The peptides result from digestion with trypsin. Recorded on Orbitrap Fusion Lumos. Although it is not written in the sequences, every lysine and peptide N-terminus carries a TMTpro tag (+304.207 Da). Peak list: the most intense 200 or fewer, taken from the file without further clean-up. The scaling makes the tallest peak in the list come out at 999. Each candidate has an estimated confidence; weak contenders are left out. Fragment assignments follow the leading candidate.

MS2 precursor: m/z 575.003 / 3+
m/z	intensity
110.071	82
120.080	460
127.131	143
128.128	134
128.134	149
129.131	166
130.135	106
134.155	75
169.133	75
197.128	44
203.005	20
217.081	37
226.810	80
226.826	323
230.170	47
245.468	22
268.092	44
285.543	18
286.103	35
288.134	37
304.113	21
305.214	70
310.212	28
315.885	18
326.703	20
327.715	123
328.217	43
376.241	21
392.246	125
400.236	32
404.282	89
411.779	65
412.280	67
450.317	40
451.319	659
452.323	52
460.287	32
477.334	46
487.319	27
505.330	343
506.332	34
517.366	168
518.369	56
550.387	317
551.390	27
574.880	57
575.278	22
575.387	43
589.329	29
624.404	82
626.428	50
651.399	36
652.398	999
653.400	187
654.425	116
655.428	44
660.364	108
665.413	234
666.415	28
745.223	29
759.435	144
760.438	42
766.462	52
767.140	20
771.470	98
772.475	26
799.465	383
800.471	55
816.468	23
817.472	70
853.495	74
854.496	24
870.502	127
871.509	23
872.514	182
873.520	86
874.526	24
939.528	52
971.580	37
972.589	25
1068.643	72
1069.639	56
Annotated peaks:
b3	652.398
y1	451.319
immonium F	120.080
b4	799.465
b2	505.330
y2	550.387
y3	665.413
b3 isotope	653.400
reporter ion	129.131
reporter ion	128.134
reporter ion	127.131
reporter ion	128.128
b5	870.502
b1	392.246
reporter ion	130.135
a4	771.470
a3	624.404
reporter ion	134.155
y5	853.495
cleaved tag	305.214
b4 isotope	800.471
y4	766.462
b6-H2O	939.528
y1 isotope	452.323
a2	477.334
int(TD)	217.081
int(STD-H2O)	286.103
b2 isotope	506.332
y3 isotope	666.415
b2-H2O	487.319
y2 isotope	551.390
a4 isotope	772.475
y5 isotope	854.496
b5 isotope	871.509
int(STD)	304.113
Assignment: SIFFASTDVK [high, 99%]
Modifications: only the fixed ones | Molecular formula: C68[13C]14H129N13[15N]4O22 | Theoretical neutral mass: 1721.9849 Da | Explained intensity: 65%
Further peaks fit a co-eluting peptide: VLHPVLVAEALTR, charge 3, m/z 574.69; its peaks: y4 460.287, b2 517.366, y5 589.329, b3 654.425, y6 660.364, y7 759.435, y8 872.514, y9 971.580, y10 1068.643